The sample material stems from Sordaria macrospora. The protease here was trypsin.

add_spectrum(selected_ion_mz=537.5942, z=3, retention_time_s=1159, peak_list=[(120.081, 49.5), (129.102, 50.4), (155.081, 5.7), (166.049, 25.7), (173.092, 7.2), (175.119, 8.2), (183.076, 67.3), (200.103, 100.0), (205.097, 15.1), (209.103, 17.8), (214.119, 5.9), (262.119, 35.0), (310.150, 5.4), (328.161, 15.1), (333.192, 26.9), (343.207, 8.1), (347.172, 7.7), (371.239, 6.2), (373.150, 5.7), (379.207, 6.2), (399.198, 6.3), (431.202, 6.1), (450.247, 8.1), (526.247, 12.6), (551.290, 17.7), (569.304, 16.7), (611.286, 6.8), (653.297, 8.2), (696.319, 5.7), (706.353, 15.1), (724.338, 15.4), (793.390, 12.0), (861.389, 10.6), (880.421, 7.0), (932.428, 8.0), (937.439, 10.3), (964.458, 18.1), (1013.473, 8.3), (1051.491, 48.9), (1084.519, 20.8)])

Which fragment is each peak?
120.081 (imm. F), 173.092 (y2-18), 183.076 (b2-17), 200.103 (b2), 205.097 (FG internal), 209.103 (AH internal), 214.119 (GGV internal), 262.119 (FGG internal), 310.150 (y3-18), 328.161 (y3), 347.172 (b3), 379.207 (HGLA internal), 399.198 (y4), 526.247 (y11^2), 551.290 (y6-18), 569.304 (y6), 793.390 (y8), 964.458 (y10), 1051.491 (y11)

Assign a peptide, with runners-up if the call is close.
1) AQFGGVSGNSHGLAHAT, 99%

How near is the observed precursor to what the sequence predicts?
theoretical_mz=537.5938; error=+0.7 ppm.

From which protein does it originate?
Ubiquitin carboxyl-terminal hydrolase (SMACR_09023, A0A8S8ZXH7), residues 198 to 214.